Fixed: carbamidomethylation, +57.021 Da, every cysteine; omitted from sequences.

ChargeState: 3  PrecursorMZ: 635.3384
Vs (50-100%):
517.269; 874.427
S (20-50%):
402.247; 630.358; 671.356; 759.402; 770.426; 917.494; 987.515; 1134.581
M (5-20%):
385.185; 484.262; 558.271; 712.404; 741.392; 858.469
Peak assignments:
y4 402.247
y5 517.269
y6 630.358
y7 759.402
y8 874.427
y9 987.515
y10 1134.581
b5 558.271
b6 671.356
b7 770.426
b8 917.494
y7-H2O 741.392
Peptide call: SK[Methyl]APCIVFIDEIDAVGR (prob. 0.85) / none of these (prob. 0.15)
PTMs: methylation on K2 | Elemental formula: C84H138N22O26S | Share of listed intensity explained: 91% | Backbone bonds with an ion: 9 of 16 | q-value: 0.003 | Precursor neutral mass: 1902.993 Da | Residues whose order the peaks leave open: S1-C5, A14-R17

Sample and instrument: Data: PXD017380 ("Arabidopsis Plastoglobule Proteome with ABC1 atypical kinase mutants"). The sample derives from Arabidopsis thaliana. Sample details: strain: Col-0; time: 2.5 weeks growth; medium: soil, 16 hour photoperiod. Proteins were proteolysed with trypsin. Spectrometer: Q Exactive.